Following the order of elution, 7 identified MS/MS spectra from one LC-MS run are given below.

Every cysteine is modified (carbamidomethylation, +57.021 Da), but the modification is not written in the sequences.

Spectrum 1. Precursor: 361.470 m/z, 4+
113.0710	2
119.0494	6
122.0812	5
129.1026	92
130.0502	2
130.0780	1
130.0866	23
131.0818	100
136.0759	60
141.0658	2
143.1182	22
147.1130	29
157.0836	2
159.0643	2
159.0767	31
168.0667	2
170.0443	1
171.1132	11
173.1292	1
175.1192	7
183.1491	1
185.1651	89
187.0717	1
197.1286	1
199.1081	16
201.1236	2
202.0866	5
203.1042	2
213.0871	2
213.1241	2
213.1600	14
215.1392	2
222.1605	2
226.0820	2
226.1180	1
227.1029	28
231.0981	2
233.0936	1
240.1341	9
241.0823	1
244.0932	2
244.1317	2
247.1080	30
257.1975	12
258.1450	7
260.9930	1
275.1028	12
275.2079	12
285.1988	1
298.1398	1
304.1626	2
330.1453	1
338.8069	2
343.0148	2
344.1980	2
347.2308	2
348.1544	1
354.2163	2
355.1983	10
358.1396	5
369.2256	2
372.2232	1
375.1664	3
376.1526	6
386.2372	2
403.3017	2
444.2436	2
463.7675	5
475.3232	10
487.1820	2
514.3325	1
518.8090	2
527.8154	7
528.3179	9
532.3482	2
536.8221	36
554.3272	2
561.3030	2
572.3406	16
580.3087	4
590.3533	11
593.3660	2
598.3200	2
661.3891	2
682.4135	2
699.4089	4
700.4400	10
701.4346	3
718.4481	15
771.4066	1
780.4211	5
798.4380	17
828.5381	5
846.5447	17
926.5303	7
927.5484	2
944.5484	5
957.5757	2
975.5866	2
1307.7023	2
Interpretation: SAVIPEKKDTVKK
Reliability: near certain
Close rivals: none
Theoretical neutral mass: 1441.8504 Da
From protein: STAM-binding protein (STAMBP, O95630)
Peak annotations:
mz,ion
147.11,y1+
275.21,y2+
475.32,y4+
590.35,y5+
718.45,y6+
846.54,y7+
975.59,y8+
536.82,y9++
593.37,y10++
159.08,b2+
258.15,b3+
129.10,y1-H2O+
130.09,y1-NH3+
257.20,y2-H2O+
572.34,y5-H2O+
700.44,y6-H2O+
828.54,y7-H2O+
957.58,y8-H2O+
527.82,y9-H2O++
141.07,b2-H2O+
240.13,b3-H2O+
131.08,a2+
355.20,internal PEK
372.22,internal KKD
386.24,internal EKK
444.24,internal KDTV
598.32,internal PEKKD
528.32,y9-H2O++ M+1

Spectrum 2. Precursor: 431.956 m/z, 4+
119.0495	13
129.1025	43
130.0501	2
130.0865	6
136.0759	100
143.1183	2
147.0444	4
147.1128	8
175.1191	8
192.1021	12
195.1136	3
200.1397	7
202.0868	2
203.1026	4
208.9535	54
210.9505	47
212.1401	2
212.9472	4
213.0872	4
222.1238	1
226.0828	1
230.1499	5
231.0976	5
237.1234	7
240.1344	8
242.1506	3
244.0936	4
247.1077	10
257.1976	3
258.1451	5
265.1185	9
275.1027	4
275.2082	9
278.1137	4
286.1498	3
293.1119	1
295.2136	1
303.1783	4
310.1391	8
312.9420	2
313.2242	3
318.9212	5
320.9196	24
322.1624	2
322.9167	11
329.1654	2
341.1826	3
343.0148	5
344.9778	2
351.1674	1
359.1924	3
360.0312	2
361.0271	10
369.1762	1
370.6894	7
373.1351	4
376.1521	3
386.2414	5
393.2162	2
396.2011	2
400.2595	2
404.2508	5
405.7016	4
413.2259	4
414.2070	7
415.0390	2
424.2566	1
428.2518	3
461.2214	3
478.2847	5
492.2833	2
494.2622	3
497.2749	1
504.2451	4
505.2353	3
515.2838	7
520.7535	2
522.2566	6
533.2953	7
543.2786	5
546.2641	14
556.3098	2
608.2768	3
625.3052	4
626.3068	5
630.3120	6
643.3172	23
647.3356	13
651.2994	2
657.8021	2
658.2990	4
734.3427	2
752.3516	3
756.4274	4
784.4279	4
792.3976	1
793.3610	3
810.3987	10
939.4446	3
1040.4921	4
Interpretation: YTKEYTEYNEEKK
Reliability: near certain
Close rivals: none
Theoretical neutral mass: 1723.7941 Da
From protein: STAM-binding protein (STAMBP, O95630)
Peak annotations:
mz,ion
147.11,y1+
275.21,y2+
404.25,y3+
533.30,y4+
647.34,y5+
810.40,y6+
405.70,y6++
939.44,y7+
1040.49,y8+
520.75,y8++
265.12,b2+
393.22,b3+
522.26,b4+
129.10,y1-H2O+
130.09,y1-NH3+
257.20,y2-H2O+
386.24,y3-H2O+
515.28,y4-H2O+
258.15,y4-H2O++
630.31,y5-NH3+
792.40,y6-H2O+
461.22,y7-H2O++
657.80,y10-H2O++
247.11,b2-H2O+
504.25,b4-H2O+
505.24,b4-NH3+
237.12,a2+
494.26,a4+
341.18,internal TKE-H2O
359.19,internal TKE
373.14,internal NEE
136.08,imm Y
658.30,y10-H2O++ M+1

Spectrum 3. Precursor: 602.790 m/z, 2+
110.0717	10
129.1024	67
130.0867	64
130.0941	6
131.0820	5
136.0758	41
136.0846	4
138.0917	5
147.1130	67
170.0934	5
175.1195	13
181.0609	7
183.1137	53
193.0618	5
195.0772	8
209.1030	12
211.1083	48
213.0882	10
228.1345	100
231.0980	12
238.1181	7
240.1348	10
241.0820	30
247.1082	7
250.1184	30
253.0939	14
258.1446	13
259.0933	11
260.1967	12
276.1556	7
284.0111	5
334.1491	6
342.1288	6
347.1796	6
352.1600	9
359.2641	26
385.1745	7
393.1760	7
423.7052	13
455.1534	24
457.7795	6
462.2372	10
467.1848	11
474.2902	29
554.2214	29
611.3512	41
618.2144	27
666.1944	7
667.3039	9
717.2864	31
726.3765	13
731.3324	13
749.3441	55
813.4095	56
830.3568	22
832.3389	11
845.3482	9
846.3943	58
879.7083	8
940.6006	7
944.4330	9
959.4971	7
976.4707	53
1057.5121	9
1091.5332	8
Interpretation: LNYSDHDVIK with an M+1 precursor
Reliability: very likely
Close rivals: none
Theoretical neutral mass: 1202.5932 Da
From protein: AP-2 complex subunit mu (AP2M1, Q96CW1)
Peak annotations:
mz,ion
147.11,y1+
260.20,y2+
359.26,y3+
474.29,y4+
611.35,y5+
726.38,y6+
813.41,y7+
976.47,y8+
228.13,b2+
845.35,b7+
129.10,y1-H2O+
130.09,y1-NH3+
211.11,b2-NH3+
253.09,internal DH
352.16,internal HDV
455.15,internal SDHD
467.18,internal DHDV
110.07,imm H
136.08,imm Y

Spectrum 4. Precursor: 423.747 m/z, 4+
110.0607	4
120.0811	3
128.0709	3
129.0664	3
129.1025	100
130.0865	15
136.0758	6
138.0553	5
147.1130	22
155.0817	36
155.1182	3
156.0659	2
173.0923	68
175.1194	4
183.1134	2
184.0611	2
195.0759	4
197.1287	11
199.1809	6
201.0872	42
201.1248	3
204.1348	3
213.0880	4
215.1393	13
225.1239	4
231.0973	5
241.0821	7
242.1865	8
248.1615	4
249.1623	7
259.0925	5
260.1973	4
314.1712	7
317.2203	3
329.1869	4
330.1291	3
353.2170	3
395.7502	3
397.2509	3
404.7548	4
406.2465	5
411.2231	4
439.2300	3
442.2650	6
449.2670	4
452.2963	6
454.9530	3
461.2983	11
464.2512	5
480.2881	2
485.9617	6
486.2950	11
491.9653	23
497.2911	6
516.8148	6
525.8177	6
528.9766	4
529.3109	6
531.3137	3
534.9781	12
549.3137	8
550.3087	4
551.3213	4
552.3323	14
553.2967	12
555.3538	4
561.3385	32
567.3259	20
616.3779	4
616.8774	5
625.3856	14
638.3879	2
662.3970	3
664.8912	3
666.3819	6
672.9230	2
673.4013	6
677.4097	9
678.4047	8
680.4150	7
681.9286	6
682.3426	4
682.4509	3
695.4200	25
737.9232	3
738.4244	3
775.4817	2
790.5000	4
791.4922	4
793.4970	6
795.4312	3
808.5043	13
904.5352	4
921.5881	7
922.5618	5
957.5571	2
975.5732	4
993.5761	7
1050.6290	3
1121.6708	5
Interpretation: AEELKAELLKRYTK
Reliability: near certain
Close rivals: none
Theoretical neutral mass: 1690.9618 Da
From protein: STAM-binding protein (STAMBP, O95630)
Peak annotations:
mz,ion
147.11,y1+
248.16,y2+
411.22,y3+
567.33,y4+
695.42,y5+
808.50,y6+
404.75,y6++
921.59,y7+
461.30,y7++
1050.63,y8+
525.82,y8++
1121.67,y9+
561.34,y9++
625.39,y10++
681.93,y11++
454.95,y11+++
201.09,b2+
330.13,b3+
129.10,y1-H2O+
130.09,y1-NH3+
549.31,y4-H2O+
677.41,y5-H2O+
790.50,y6-H2O+
395.75,y6-H2O++
452.30,y7-H2O++
516.81,y8-H2O++
552.33,y9-H2O++
616.38,y10-H2O++
616.88,y10-NH3++
672.92,y11-H2O++
553.30,b5-H2O+
173.09,a2+
231.10,internal EE-CO
241.08,internal EE-H2O
242.19,internal LK
259.09,internal EE
314.17,internal AEL
442.27,internal ELKA
136.08,imm Y

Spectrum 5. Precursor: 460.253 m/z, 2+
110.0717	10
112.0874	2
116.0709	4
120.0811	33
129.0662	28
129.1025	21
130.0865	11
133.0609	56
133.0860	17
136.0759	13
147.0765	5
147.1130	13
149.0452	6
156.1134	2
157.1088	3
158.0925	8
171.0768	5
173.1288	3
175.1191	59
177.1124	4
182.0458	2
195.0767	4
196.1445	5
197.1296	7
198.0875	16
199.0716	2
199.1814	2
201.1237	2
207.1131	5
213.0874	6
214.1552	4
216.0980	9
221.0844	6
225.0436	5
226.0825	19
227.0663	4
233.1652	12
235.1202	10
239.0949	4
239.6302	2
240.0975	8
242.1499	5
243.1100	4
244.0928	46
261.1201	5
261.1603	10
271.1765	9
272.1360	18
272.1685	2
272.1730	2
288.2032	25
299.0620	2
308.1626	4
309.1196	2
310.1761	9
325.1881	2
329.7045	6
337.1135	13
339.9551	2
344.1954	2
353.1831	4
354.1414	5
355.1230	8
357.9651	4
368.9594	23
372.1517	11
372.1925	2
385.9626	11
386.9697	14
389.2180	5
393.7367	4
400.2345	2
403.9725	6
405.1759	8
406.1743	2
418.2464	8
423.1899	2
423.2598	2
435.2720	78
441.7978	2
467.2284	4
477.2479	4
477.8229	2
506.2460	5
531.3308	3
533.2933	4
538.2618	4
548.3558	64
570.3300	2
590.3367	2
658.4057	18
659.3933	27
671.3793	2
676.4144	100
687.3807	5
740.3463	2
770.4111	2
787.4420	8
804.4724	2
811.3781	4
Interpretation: N(deam)QQIFLR
Reliability: near certain
Close rivals: none
Theoretical neutral mass: 918.4923 Da
From protein: Growth factor receptor-bound protein 2 (GRB2, P62993)
Peak annotations:
mz,ion
175.12,y1+
288.20,y2+
435.27,y3+
548.36,y4+
676.41,y5+
804.47,y6+
244.09,b2+
372.15,b3+
157.11,y1-H2O+
158.09,y1-NH3+
271.18,y2-NH3+
418.25,y3-NH3+
531.33,y4-NH3+
659.39,y5-NH3+
787.44,y6-NH3+
226.08,b2-H2O+
227.07,b2-NH3+
354.14,b3-H2O+
355.12,b3-NH3+
467.23,b4-H2O+
216.10,a2+
214.16,internal QI-CO
233.17,internal IF-CO
242.15,internal QI
261.16,internal IF
389.22,internal QIF
112.09,imm R-NH3
120.08,imm F

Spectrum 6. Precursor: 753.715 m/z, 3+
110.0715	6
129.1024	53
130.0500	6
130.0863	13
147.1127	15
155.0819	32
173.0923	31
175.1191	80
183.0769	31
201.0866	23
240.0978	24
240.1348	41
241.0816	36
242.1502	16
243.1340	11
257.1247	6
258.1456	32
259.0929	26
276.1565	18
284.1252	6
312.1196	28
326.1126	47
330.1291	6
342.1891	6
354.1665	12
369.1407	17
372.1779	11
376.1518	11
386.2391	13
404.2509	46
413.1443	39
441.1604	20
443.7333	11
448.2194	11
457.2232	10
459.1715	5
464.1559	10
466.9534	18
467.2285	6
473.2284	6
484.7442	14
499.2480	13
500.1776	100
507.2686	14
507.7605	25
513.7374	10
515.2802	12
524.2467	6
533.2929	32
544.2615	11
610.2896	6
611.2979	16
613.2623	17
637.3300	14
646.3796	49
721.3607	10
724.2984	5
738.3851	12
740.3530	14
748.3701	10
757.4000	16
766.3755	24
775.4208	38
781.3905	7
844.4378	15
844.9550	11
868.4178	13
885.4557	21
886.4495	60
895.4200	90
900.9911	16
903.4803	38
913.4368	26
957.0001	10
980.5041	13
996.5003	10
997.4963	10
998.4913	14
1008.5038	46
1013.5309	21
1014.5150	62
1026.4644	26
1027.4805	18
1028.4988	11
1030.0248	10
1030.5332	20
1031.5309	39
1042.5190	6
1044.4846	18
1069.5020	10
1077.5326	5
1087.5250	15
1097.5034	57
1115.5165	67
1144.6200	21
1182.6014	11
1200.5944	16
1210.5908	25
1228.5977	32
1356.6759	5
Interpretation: EAEELARNMAIQQELEKEK
Reliability: near certain
Close rivals: none
Theoretical neutral mass: 2258.1213 Da
From protein: STAM-binding protein (STAMBP, O95630)
Peak annotations:
mz,ion
147.11,y1+
276.16,y2+
404.25,y3+
533.29,y4+
646.38,y5+
775.42,y6+
903.48,y7+
1031.53,y8+
1144.62,y9+
844.44,y14++
900.99,y15++
1030.02,y17++
201.09,b2+
330.13,b3+
459.17,b4+
913.44,b8+
457.22,b8++
1044.48,b9+
1115.52,b10+
1228.60,b11+
129.10,y1-H2O+
130.09,y1-NH3+
258.15,y2-H2O+
386.24,y3-H2O+
515.28,y4-H2O+
757.40,y6-H2O+
886.45,y7-NH3+
443.73,y7-NH3++
1013.53,y8-H2O+
1014.52,y8-NH3+
507.27,y8-H2O++
507.76,y8-NH3++
957.00,y16-NH3++
183.08,b2-H2O+
312.12,b3-H2O+
441.16,b4-H2O+
781.39,b7-H2O+
895.42,b8-H2O+
448.22,b8-H2O++
1026.46,b9-H2O+
513.74,b9-H2O++
1097.50,b10-H2O+
1210.59,b11-H2O+
173.09,a2+
1087.53,a10+
241.08,internal EE-H2O
242.15,internal IQ
243.13,internal EL
257.12,internal QQ
259.09,internal EE
342.19,internal ARN
354.17,internal EEL-H2O
372.18,internal EEL
473.23,internal ARNM
499.25,internal IQQE
1030.53,y17++ M+1

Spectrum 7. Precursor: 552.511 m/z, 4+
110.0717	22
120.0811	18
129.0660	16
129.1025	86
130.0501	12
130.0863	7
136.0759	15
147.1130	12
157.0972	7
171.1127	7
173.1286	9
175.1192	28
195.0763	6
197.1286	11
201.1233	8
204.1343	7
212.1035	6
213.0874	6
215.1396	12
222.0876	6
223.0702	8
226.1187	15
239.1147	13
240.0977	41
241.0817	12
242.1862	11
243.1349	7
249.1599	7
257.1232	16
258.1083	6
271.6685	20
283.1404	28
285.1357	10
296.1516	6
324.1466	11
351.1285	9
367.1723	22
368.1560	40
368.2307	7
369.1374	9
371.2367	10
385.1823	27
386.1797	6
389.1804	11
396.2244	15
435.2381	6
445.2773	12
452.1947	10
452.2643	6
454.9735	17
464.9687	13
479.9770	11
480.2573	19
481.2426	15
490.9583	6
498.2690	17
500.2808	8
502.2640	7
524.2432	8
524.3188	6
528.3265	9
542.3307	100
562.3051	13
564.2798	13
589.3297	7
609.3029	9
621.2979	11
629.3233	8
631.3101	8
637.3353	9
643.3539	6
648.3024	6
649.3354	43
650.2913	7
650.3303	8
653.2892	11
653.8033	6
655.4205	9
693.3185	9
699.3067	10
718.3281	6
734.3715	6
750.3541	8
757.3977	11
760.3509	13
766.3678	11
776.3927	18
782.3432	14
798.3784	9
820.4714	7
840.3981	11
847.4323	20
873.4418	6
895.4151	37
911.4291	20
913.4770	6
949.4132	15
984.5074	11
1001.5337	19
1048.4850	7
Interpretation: QQQLEQEQFHAFEEM(ox)IR
Reliability: near certain
Close rivals: none
Theoretical neutral mass: 2206.0113 Da
From protein: STAM-binding protein (STAMBP, O95630)
Peak annotations:
mz,ion
175.12,y1+
435.24,y3+
564.28,y4+
693.32,y5+
840.40,y6+
911.43,y7+
1048.49,y8+
257.12,b2+
385.18,b3+
498.27,b4+
371.24,y3-CH4SO+
500.28,y4-CH4SO+
629.32,y5-CH4SO+
776.39,y6-CH4SO+
847.43,y7-CH4SO+
653.80,y10-NH3++
718.33,y11-NH3++
782.34,y12-NH3++
239.11,b2-H2O+
240.10,b2-NH3+
367.17,b3-H2O+
368.16,b3-NH3+
480.26,b4-H2O+
481.24,b4-NH3+
609.30,b5-H2O+
110.07,imm H
120.08,imm F

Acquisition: The analysed material came from Homo sapiens. The peptides result from digestion with trypsin. Tandem mass spectra were obtained by HCD.